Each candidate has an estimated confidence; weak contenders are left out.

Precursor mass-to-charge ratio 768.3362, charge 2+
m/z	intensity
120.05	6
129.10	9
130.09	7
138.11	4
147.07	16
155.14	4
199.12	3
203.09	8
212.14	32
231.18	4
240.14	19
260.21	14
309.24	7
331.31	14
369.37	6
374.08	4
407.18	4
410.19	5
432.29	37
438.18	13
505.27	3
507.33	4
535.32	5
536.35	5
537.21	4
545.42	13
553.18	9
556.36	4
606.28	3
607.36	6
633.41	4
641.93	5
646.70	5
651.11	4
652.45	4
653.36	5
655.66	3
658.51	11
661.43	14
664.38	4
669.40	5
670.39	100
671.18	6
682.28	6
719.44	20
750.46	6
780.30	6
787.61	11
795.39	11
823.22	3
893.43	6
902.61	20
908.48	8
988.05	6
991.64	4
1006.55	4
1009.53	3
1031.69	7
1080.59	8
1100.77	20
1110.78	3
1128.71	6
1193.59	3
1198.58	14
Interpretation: GS(+79.97)IS(+79.97)EDELITAIK
Reliability: secure, 99%
Calculated monoisotopic mass: 1534.6569 Da | Precursor mass error: +0.6 ppm | Explained intensity: 43% | Cleavages seen: 10 of 12 | Protein match: Reticulon-1 (RTN1, Q16799) | Position in protein: 349-361 | Taxon: Homo sapiens | Observed mass: 1534.658 Da | Residues the ladder does not order: G1-I3
Annotation:
m/z 129.10: y1-H2O
m/z 147.07: y1
m/z 240.14: b3-H3PO4
m/z 260.21: y2
m/z 331.31: y3
m/z 407.18: b4-H3PO4
m/z 432.29: y4
m/z 505.27: b4
m/z 536.35: b5-H3PO4
m/z 545.42: y5
m/z 606.28: a5
m/z 607.36: y11-H3PO4 2+
m/z 651.11: b6-H3PO4
m/z 658.51: y6
m/z 719.44: p-H3PO4 2+
m/z 780.30: b7-H3PO4
m/z 787.61: y7
m/z 893.43: b8-H3PO4
m/z 902.61: y8
m/z 1006.55: b9-H3PO4
m/z 1031.69: y9
m/z 1100.77: y10-H3PO4
m/z 1198.58: y10

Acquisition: The sample was obtained from Homo sapiens. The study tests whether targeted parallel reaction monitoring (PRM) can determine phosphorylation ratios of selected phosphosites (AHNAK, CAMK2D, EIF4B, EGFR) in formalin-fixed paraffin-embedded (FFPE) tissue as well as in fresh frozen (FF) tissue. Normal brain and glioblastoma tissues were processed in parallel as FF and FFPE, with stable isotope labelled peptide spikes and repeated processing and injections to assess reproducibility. The sample: material: fresh frozen brain tissue; clinical group: glioblastoma multiforme. Spectrometer: Orbitrap Fusion Lumos. Fragment masses are of low resolution, good to about 0.5 m/z.